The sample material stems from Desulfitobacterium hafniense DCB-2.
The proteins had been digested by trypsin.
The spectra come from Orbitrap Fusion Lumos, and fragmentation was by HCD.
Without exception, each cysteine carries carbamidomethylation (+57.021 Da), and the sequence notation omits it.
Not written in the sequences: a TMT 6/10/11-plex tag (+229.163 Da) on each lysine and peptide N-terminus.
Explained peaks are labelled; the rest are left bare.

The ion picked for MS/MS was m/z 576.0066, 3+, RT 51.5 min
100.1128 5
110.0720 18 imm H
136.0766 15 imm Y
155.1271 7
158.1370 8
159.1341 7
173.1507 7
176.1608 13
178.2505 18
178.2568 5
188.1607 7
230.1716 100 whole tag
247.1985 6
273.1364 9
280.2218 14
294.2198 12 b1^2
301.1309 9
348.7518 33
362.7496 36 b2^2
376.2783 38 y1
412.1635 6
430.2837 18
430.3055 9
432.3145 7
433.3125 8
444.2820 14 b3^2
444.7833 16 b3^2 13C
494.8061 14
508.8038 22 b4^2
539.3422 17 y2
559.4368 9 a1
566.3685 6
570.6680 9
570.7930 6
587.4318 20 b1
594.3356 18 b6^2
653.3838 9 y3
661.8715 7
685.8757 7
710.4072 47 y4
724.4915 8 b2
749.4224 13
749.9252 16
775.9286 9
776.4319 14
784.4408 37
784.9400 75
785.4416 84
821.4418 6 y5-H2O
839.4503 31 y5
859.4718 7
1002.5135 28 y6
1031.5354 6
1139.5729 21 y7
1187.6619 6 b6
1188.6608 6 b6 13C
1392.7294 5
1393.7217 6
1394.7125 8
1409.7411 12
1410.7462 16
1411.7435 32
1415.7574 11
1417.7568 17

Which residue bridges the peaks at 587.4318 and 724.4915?
gap=137.0597; residue=histidine (H); residue mass=137.0589

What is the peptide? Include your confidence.
1. KHYEGNYK [99%]

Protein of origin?
DNA-directed DNA polymerase (Dhaf_0061, B8FY25), residues 94 to 101.